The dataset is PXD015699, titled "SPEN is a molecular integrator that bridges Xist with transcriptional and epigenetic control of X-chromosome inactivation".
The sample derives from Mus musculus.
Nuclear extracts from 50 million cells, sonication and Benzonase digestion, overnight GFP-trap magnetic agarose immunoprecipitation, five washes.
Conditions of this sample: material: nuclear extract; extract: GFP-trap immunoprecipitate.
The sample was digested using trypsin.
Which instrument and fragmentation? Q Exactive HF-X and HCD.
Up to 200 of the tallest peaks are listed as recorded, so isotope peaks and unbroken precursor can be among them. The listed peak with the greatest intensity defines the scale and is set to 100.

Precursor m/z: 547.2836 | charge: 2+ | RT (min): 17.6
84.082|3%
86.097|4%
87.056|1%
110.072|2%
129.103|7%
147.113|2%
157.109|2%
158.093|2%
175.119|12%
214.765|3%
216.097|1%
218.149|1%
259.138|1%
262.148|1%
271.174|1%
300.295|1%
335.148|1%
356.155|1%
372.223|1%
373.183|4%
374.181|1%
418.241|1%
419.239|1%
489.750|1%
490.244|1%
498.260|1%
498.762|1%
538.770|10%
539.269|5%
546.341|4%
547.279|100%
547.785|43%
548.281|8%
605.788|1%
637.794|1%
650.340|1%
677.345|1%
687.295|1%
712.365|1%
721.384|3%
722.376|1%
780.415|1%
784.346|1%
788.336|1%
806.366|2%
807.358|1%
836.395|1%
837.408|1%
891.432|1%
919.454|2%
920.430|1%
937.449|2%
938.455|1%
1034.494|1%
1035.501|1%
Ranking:
1) RTDASSSTLR, probability 99%
PTMs: none
Formula: C42H76N16O18
Error: +0.3 ppm
Explained intensity: 22%
Cleavages seen: 6 of 9
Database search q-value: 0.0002
Measured neutral mass: 1092.553 Da
Peak labels: 86.097 [L/I immonium]; 157.109 [y1-H2O]; 158.093 [y1-NH3]; 175.119 [y1]; 271.174 [y2-NH3]; 356.155 [b3-NH3]; 372.223 [y3-NH3]; 373.183 [b3]; 538.770 [prec-NH3++]; 539.269 [prec-NH3++ 13C]; 650.340 [y6]; 687.295 [b7-H2O]; 721.384 [y7]; 806.366 [b8]; 836.395 [y8]; 919.454 [b9]; 920.430 [y9-NH3]; 937.449 [y9]; 938.455 [y9 13C]